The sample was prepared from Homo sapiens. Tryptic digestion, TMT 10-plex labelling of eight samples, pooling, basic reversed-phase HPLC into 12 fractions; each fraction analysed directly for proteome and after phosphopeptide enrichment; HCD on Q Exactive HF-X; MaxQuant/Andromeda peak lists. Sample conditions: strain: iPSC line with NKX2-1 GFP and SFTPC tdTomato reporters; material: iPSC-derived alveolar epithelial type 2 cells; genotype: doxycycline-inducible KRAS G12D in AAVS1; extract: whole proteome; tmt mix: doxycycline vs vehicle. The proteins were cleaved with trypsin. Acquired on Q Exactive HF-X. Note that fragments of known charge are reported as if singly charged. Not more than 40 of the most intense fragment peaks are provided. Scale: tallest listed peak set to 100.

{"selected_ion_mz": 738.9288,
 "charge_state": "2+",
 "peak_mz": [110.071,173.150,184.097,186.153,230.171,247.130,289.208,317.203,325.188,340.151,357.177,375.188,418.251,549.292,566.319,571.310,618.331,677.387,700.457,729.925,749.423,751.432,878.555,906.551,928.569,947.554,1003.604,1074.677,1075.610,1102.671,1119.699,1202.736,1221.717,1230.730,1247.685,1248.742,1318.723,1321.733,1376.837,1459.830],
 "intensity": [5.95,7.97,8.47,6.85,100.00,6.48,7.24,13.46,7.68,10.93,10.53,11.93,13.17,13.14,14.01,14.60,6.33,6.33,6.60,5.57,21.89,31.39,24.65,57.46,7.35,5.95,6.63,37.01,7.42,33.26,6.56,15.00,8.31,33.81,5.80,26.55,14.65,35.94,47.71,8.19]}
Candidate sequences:
1. [+229.1629]-STMK[+100.0160]PVQK[+229.1629] | 30%
Fragment ions: 230.17 [tag ion]; 289.21 [a1]; 317.20 [b1]; 418.25 [b2]; 549.29 [b3]; 700.46 [y4]; 729.93 [parent-H2O 2+]; 928.57 [y5]